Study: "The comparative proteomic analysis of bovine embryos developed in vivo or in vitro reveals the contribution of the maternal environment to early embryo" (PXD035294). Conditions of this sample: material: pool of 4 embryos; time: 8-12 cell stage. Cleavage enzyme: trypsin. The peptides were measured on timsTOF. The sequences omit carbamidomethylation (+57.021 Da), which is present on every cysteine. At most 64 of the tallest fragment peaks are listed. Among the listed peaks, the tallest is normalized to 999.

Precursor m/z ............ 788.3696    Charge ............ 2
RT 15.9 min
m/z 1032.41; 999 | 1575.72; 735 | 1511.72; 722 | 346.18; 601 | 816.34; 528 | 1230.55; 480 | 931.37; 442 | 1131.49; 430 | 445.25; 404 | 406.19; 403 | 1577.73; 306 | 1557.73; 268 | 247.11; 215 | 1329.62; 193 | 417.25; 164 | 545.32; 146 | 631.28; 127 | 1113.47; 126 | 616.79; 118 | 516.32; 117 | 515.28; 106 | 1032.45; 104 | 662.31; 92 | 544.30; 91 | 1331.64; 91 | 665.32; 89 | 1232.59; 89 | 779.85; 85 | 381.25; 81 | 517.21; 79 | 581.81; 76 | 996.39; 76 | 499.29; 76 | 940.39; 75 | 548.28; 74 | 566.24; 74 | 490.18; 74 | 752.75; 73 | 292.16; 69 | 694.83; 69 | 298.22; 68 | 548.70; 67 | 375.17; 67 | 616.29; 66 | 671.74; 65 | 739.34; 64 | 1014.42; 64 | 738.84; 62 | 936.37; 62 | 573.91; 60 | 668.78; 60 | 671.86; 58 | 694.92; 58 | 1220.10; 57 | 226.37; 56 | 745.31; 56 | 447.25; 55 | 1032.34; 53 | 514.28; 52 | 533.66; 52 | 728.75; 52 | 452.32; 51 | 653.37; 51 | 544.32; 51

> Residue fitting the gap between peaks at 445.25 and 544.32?
For a gap of 99.07, the match is valine (V), with residue mass 99.07.

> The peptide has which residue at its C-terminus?
Residue: lysine (K).

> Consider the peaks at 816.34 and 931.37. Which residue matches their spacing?
Peak-to-peak difference 115.03; matches aspartate (D), residue mass 115.03.

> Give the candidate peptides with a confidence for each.
1. VM(ox)VVVTDGESHDGSK - 99%

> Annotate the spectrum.
b(2) 247.11 | b(3) 346.18 | y(4) 406.19 | a(4) 417.25 | b(4) 445.25 | a(5) 516.32 | b(5) 544.32 | y(11)^2 566.24 | y(13)^2 665.32 | y(14)^2 738.84 | y(14)^2+i 739.34 | parent-NH3^2 779.85 | y(8) 816.34 | y(9) 931.37 | y(10)-H2O 1014.42 | y(10) 1032.41 | y(11)-H2O 1113.47 | y(11) 1131.49 | y(12) 1230.55 | y(13) 1329.62 | parent 1575.72